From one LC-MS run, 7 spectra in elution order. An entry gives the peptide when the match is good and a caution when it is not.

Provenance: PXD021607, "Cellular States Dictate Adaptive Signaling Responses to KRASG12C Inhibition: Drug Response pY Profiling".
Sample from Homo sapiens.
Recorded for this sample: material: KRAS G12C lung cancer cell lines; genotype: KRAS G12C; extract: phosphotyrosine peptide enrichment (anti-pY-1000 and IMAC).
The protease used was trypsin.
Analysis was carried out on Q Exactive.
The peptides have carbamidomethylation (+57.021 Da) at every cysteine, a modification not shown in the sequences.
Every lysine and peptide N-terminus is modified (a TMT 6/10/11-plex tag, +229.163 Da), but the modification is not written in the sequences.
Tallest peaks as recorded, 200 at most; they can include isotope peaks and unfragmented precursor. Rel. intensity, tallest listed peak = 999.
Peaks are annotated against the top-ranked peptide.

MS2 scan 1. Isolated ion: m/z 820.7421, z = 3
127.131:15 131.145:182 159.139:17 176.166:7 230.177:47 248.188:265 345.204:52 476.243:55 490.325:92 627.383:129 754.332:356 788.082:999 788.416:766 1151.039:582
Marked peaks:
y2+ +NK	490.325
y3+ +H	627.383
b1+ +D	345.204
b2+ +M	476.243
b4+ +YD	754.332
reporter	127.131
reporter	131.145
Best match: DMYDKEY(ph)YSVHNK as its M+1 isotope, probability 40%; else DMYDKEYY(ph)SVHNK as its M+1 isotope, probability 40%; else DMYDKEYYS(ph)VHNK as its M+1 isotope, probability 5%

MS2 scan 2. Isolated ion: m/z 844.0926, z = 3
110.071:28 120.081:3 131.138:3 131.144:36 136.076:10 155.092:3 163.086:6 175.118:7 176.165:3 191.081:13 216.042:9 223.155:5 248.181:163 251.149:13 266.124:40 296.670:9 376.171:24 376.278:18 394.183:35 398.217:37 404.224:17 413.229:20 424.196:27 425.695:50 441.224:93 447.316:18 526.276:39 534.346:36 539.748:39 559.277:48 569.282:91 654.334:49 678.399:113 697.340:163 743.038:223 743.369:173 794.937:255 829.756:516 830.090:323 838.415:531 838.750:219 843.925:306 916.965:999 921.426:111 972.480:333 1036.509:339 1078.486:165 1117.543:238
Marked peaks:
y1+ +R	175.118
y5+	697.340
y6-NH3++	376.171
y9-NH3+	1036.509
immonium Y	136.076
reporter	131.138
reporter	131.144
Best match: QPM(ox)VPESLADYITAAYVEMR as its M+1 isotope, probability 55%; else other, probability 45%

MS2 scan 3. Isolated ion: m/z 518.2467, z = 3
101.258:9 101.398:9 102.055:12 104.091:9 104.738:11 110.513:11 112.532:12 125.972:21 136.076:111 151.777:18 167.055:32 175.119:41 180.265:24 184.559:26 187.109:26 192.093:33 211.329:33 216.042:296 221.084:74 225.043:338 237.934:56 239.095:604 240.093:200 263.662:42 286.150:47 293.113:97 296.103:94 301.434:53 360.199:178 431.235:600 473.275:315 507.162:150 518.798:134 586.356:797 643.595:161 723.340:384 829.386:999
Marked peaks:
y1+ +R	175.119
y3+ +GQ	360.199
y4+ +A	431.235
y6+ +YE	723.340
b2+ +GW	473.275
b3+ +L	586.356
b4+ +Y(ph)	829.386
y2-NH3+	286.150
internal-YE	293.113
immonium E	102.055
immonium Y	136.076
immonium Y(ph)	216.042
Best match: GWLY(ph)YEAGQR as its M+1 isotope, probability 99%
Backbone bonds with an ion: 6 of 9; Residues the ladder does not order: G1-W2, Y5-E6, G8-Q9

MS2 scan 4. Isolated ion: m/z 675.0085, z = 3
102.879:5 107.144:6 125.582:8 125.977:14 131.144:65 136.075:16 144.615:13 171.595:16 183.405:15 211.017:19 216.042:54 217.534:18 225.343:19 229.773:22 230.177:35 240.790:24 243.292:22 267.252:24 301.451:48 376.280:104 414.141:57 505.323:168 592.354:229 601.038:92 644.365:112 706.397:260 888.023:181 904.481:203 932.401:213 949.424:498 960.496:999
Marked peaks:
y1+ +K	376.280
y2+ +E	505.323
y3+ +S	592.354
y4+ +N	706.397
y5+ +Y(ph)	949.424
b3+ +WID	644.365
b7+	960.496
y5-NH3+	932.401
immonium Y	136.075
immonium Y(ph)	216.042
reporter	131.144
Best match: WIDATSGIY(ph)NSEK as its M+1 isotope, probability 85%; else WIDAT(ph)SGIYNSEK as its M+1 isotope, probability 5%; else WIDATS(ph)GIYNSEK as its M+1 isotope, probability 5%
Backbone bonds with an ion: 7 of 12; Residues the ladder does not order: W1-D3, A4-G7

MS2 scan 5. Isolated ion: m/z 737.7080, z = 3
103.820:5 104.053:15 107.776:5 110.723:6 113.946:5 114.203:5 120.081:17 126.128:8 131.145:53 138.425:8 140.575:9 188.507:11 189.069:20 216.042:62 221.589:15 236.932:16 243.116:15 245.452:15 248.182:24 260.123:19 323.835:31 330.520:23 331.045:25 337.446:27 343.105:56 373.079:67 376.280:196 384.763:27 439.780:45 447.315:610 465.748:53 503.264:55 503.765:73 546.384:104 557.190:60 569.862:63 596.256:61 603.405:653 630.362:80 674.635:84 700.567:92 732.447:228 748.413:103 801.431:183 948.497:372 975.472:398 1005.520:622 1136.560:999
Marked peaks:
y1+ +K	376.280
y2+ +A	447.315
y3+ +V	546.384
y4+ +G	603.405
y5+ +E	732.447
y6+ +Y(ph)	975.472
b6+	801.431
b7+ +F	948.497
b8+ +G	1005.520
b9+ +M	1136.560
internal-GM	189.069
internal-VY(ph)	343.105
internal-Y(ph)E	373.079
immonium M	104.053
immonium F	120.081
immonium Y(ph)	216.042
reporter	126.128
reporter	131.145
Best match: ELGQGSFGMVY(ph)EGVAK as its M+1 isotope, probability 99%
Backbone bonds with an ion: 10 of 15; Residues the ladder does not order: E1-S6

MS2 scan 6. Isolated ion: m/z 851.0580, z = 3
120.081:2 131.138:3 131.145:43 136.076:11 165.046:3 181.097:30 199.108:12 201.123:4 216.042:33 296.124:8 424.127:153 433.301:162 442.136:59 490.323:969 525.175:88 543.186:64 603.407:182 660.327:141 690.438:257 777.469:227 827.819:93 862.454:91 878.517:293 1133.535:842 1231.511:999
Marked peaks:
y2+ +GK	433.301
y4+ +LG	603.407
y5+ +S	690.438
y6+ +S	777.469
y7+ +T	878.517
y10++ +PTY(ph)	660.327
b2+ +FL	490.323
b5+ +EEN	862.454
b8+ +S(ph)SD	1231.511
b8-H3PO4+	1133.535
internal-PT-H2O	181.097
internal-PT	199.108
internal-SL	201.123
internal-PTY(ph)-H2O	424.127
internal-PTY(ph)	442.136
internal-PTY(ph)T	543.186
immonium F	120.081
immonium Y	136.076
immonium Y(ph)	216.042
reporter	131.138
reporter	131.145
Best match: FLEENS(ph)SDPTY(ph)TSSLGGK as its M+1 isotope, probability 40%; else FLEENSS(ph)DPTY(ph)TSSLGGK as its M+1 isotope, probability 30%; else FLEENS(ph)SDPT(ph)YTSSLGGK as its M+1 isotope, probability 10%; else FLEENSS(ph)DPT(ph)YTSSLGGK as its M+1 isotope, probability 5%

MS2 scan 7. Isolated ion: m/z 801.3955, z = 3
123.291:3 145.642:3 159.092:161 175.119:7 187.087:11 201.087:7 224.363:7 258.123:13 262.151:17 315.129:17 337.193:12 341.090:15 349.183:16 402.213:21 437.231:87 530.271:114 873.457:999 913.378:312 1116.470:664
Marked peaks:
y1+ +R	175.119
y2+ +S	262.151
y3+ +S	349.183
y9+	1116.470
b7+	873.457
y7-H2O+	913.378
internal-AE	201.087
internal-AW	258.123
internal-GQE	315.129
internal-PY(ph)	341.090
immonium W	159.092
Best match: DASVAEAWLLGQEPY(ph)LSSR as its M+1 isotope, probability 60%; else other, probability 40%